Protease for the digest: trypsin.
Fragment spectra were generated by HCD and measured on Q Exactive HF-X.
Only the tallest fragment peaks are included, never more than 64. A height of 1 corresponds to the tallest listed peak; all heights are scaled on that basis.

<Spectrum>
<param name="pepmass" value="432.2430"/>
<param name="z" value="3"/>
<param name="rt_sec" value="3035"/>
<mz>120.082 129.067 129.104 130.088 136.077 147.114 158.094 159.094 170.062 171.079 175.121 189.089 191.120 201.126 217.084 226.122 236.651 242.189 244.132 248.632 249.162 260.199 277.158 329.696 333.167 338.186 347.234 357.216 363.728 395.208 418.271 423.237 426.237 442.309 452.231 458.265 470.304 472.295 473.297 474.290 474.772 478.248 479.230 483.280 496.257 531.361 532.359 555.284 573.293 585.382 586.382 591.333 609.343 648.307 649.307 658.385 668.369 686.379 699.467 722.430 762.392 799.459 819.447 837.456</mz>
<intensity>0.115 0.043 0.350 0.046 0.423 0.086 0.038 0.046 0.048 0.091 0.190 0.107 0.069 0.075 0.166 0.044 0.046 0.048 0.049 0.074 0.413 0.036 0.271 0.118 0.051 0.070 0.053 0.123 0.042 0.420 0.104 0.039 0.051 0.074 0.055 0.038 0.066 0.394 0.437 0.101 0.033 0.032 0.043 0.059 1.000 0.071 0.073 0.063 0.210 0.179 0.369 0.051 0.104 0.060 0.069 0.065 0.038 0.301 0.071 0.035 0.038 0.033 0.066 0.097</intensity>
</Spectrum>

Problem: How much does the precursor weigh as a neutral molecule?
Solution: 1293.707 Da, where the mass equals 3 times (m/z − 1.00728).

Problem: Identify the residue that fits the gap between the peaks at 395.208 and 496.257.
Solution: Gap of 101.049 observed, consistent with residue mass 101.048 for threonine (T).

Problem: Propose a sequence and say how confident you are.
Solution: TDIKDILTGYR (confidence 99%)

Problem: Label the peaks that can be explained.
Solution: 136.077 [immonium Y], 158.094 [y1-NH3], 175.121 [y1], 189.089 [a2], 217.084 [b2], 242.189 [internal IK], 244.132 [internal KD], 248.632 [y4 2+], 338.186 [y2], 357.216 [internal DIK], 395.208 [y3], 426.237 [parent-H2O 3+], 458.265 [b4], 470.304 [internal IKDI], 474.772 [y8-NH3 2+], 478.248 [y4-H2O], 479.230 [y4-NH3], 483.280 [y8 2+], 496.257 [y4], 555.284 [b5-H2O], 573.293 [b5], 591.333 [y5-H2O], 609.343 [y5], 658.385 [a6], 668.369 [b6-H2O], 686.379 [b6], 722.430 [y6], 799.459 [b7], 819.447 [y7-H2O], 837.456 [y7]

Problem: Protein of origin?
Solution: Glycosyltransferase (KII88_09660, A0AB35G2V7, Leuconostoc gelidum), residues 146 to 156 (not unique: other genes encoding it, 1).

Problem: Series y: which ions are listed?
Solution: y1, y2, y3, y4, y5, y6, y7 and y8.

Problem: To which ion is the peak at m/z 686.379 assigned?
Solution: For m/z 686.379, the assignment is b6: the first 6 residues (TDIKDI), charge 1+.